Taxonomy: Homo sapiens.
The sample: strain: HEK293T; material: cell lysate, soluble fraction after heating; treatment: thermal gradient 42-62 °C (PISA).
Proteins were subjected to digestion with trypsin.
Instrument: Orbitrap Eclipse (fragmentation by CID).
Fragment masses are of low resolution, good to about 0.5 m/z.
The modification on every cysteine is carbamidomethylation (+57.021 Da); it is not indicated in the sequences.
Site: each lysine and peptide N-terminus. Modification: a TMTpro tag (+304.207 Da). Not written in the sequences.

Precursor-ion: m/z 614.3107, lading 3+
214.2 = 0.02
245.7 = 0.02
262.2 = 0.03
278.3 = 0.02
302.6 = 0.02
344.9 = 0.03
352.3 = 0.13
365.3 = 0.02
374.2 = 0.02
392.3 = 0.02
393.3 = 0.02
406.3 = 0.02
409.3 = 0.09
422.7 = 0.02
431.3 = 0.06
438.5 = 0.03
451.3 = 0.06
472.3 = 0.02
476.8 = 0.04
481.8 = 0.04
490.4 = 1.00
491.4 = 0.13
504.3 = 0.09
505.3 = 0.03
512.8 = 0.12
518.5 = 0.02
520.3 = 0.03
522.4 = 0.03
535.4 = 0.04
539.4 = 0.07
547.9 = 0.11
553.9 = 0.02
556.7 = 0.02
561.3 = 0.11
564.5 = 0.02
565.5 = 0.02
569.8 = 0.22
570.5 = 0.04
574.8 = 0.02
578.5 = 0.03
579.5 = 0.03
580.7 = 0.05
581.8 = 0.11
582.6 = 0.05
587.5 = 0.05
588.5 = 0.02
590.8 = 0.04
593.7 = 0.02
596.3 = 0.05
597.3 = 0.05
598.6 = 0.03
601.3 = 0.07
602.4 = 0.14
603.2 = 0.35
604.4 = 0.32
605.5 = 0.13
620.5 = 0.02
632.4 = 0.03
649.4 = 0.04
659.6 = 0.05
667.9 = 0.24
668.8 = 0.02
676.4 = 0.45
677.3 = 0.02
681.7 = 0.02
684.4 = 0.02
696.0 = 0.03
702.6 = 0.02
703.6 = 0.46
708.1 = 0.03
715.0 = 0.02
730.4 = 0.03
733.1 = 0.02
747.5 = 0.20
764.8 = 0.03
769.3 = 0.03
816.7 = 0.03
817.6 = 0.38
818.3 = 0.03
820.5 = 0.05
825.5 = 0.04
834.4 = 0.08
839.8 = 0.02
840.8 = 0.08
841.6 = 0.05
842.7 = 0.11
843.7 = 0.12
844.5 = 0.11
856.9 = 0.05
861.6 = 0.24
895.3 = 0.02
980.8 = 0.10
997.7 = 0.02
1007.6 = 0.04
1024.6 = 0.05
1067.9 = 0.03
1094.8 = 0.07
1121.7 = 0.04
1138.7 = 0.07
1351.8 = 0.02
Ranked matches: {"ADIVNYNQEPMSR": 0.99}
Modifications: only the fixed ones
Formula: C72[13C]7H126N20[15N]2O26S
Precursor error: -0.4 ppm
Explained intensity: 48%
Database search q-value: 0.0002
Order taken from the database: A1-V4, Q8-E9, S12-R13
Labelled peaks:
  262.2 y2+
  352.3 b4++
  393.3 y3+
  409.3 b5++
  431.3 y7++
  490.4 y4+
  512.8 y8++
  547.9 b7++
  569.8 y9++
  602.4 y5-NH3+
  603.2 b8-H2O++
  703.6 b4+
  747.5 y6+
  817.6 b5+
  861.6 y7+
  980.8 b6+
  1024.6 y8+
  1094.8 b7+
  1138.7 y9+
  1351.8 b9+